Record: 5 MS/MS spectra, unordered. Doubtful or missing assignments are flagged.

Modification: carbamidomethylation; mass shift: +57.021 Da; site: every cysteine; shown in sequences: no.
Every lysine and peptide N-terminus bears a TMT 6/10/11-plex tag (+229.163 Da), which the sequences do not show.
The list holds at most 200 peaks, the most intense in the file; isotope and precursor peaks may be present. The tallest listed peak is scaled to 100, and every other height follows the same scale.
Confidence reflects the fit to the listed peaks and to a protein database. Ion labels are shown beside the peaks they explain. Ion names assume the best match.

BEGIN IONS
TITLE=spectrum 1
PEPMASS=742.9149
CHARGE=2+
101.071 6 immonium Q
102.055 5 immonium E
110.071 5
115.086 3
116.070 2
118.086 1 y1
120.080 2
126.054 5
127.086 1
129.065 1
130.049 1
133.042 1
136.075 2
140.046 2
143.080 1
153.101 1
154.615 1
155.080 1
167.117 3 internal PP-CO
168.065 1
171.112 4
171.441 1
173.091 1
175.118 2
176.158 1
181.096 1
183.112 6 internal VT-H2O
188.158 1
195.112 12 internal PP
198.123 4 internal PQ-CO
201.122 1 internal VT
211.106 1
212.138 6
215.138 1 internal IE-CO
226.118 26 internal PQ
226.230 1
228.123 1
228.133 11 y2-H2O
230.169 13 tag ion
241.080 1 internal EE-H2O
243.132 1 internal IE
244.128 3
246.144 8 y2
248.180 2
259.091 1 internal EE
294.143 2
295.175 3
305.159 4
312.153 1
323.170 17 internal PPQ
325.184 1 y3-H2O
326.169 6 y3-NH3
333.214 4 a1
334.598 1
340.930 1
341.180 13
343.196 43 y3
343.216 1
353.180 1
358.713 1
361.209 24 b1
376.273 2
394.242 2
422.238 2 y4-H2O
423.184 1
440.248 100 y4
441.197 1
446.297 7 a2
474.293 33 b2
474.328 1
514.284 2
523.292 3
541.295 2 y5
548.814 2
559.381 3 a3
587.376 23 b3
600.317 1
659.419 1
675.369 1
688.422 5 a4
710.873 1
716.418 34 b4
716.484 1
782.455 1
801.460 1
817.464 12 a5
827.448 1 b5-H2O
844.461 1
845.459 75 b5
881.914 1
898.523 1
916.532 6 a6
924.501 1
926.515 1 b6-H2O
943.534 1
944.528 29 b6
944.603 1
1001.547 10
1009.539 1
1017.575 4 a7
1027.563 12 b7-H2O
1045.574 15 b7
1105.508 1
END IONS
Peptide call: MIIEEVTPPQV
Conf.: near certain, 99%
Other possibilities: -
Explained intensity: 83%
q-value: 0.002
Precursor neutral mass: 1483.815 Da
Stretches of unproven order: none

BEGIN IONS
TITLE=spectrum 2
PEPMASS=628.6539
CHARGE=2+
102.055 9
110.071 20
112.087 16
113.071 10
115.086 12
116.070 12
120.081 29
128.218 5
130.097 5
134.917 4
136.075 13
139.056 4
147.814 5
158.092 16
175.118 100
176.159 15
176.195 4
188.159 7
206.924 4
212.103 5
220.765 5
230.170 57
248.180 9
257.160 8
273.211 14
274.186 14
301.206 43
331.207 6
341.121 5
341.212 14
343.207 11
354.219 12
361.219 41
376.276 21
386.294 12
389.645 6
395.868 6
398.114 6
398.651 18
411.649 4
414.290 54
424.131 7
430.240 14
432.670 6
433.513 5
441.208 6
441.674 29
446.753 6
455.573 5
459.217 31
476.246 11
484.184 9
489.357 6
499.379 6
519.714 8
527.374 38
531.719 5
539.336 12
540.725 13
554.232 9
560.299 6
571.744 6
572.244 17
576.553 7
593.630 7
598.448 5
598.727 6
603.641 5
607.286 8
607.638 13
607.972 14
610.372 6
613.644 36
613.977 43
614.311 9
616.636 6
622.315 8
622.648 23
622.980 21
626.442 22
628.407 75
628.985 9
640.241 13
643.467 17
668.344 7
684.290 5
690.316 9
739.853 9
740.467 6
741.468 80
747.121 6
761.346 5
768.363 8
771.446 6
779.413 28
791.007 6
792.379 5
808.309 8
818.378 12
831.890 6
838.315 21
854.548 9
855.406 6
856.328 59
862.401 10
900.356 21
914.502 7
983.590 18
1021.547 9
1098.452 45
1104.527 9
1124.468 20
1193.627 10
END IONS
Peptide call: unassigned
Precursor neutral mass: 1255.293 Da

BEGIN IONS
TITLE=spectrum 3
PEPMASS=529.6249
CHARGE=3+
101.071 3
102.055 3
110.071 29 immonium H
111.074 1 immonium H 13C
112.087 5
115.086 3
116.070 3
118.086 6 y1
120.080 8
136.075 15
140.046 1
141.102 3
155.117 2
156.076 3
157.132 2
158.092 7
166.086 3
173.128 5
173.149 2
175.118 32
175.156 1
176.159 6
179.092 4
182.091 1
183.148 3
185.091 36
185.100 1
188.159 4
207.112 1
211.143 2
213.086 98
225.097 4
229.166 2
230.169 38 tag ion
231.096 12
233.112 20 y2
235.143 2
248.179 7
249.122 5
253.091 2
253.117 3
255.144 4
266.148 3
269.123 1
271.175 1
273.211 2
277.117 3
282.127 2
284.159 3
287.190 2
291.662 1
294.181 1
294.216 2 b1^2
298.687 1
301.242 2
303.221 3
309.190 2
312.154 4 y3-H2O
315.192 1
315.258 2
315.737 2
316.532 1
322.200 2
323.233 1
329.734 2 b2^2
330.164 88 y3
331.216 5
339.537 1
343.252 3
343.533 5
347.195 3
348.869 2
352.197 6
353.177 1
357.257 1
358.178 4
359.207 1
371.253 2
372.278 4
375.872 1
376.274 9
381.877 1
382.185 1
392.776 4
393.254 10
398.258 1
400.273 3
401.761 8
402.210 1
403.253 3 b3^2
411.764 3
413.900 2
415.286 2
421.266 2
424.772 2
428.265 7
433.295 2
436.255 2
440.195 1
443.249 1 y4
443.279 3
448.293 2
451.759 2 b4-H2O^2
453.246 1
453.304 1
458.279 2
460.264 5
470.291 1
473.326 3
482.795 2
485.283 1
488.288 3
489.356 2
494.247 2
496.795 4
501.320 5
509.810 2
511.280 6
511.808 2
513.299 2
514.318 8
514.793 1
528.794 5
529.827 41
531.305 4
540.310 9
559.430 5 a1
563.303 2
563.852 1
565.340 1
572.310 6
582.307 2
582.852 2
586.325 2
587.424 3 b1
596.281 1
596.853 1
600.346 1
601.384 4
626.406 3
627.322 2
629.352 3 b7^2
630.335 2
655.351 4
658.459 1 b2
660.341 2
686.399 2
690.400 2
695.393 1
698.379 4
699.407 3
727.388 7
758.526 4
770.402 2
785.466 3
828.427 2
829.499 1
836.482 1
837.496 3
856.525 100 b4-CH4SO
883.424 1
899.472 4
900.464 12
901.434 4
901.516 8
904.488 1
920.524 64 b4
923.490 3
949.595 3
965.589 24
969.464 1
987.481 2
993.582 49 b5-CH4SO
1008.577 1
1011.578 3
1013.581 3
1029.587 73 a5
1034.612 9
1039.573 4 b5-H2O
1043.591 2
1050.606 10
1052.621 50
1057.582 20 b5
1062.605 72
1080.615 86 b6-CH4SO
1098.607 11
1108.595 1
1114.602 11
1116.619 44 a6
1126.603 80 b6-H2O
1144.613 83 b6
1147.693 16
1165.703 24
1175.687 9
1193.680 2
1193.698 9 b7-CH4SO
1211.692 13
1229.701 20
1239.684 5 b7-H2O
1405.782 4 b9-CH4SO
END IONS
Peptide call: KAM[Oxidation]DHSIPDV
Conf.: very likely, 95%
Other possibilities: -
Explained intensity: 47%
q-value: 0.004
Precursor neutral mass: 1585.853 Da
Stretches of unproven order: none

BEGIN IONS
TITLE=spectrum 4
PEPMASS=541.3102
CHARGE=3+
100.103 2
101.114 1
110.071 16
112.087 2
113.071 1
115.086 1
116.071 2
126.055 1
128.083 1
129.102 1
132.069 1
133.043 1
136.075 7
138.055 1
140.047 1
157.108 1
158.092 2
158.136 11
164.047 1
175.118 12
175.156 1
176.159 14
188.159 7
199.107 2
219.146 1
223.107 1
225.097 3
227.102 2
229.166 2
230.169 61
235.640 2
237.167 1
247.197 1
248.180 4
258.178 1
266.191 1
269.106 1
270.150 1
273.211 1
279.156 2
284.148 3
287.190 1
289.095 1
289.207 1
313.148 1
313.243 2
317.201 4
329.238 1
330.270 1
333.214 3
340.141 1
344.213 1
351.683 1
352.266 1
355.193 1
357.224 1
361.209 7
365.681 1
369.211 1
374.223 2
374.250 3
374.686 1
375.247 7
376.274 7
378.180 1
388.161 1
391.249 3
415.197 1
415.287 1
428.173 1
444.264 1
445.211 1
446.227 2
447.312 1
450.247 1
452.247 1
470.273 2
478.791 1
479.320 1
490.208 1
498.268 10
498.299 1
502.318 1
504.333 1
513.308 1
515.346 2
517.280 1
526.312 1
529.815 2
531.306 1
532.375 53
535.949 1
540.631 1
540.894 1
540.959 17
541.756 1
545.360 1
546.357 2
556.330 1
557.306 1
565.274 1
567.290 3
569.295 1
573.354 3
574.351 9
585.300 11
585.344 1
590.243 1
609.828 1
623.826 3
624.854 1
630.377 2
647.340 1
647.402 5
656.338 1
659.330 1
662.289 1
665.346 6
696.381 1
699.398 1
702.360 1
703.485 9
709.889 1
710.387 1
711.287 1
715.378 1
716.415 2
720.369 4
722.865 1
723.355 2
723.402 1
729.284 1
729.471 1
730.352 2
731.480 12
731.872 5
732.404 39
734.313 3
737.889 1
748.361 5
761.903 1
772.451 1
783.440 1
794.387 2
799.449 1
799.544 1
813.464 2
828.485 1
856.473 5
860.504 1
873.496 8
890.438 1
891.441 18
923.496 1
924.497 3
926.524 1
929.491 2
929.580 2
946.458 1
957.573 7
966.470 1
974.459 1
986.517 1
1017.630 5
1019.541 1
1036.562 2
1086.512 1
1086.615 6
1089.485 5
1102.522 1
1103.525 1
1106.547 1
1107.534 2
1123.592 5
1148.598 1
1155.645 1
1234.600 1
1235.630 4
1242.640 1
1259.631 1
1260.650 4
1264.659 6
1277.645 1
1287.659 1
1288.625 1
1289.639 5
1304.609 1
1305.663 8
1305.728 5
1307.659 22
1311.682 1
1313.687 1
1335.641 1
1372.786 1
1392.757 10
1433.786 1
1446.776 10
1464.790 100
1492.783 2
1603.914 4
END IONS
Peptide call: not identified
Precursor neutral mass: 1620.909 Da

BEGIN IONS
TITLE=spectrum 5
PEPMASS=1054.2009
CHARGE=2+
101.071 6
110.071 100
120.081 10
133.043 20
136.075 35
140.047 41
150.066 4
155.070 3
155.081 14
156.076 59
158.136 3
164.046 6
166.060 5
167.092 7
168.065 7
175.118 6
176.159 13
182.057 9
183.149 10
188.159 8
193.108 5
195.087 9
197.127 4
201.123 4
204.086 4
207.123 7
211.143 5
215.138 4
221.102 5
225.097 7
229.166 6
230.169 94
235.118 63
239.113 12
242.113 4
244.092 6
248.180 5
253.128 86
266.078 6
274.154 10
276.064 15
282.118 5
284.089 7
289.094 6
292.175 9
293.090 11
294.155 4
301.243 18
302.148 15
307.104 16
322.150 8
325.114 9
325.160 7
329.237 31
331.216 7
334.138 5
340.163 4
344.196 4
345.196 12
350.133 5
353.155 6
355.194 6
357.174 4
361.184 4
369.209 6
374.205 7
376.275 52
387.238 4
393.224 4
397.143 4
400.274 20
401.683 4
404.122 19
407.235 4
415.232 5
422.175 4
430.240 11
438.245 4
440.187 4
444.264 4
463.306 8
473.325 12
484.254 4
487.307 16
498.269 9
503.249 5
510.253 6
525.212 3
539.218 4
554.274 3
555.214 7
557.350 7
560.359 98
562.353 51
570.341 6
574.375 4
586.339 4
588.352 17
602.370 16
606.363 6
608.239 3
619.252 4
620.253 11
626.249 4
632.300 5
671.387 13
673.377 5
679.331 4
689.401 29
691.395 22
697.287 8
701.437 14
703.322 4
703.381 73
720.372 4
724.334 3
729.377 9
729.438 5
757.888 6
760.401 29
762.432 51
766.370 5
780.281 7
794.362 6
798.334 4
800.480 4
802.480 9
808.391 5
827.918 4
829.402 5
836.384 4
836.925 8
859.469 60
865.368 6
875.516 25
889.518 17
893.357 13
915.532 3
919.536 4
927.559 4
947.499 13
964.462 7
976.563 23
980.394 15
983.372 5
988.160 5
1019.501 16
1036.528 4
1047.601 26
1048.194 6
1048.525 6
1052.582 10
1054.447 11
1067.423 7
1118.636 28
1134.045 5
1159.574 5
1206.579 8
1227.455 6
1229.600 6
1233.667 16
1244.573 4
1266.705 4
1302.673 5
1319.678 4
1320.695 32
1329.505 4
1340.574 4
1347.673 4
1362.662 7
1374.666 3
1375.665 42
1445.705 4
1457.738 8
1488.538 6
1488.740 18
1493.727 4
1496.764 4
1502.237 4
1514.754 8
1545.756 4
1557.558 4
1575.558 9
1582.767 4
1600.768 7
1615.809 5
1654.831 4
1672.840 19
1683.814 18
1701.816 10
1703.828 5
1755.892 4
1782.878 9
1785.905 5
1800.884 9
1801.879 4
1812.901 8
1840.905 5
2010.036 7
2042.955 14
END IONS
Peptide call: unknown
Precursor neutral mass: 2106.387 Da

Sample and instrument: This sample is of Nematostella vectensis origin. Proteolysis: trypsin. Acquired on Q Exactive.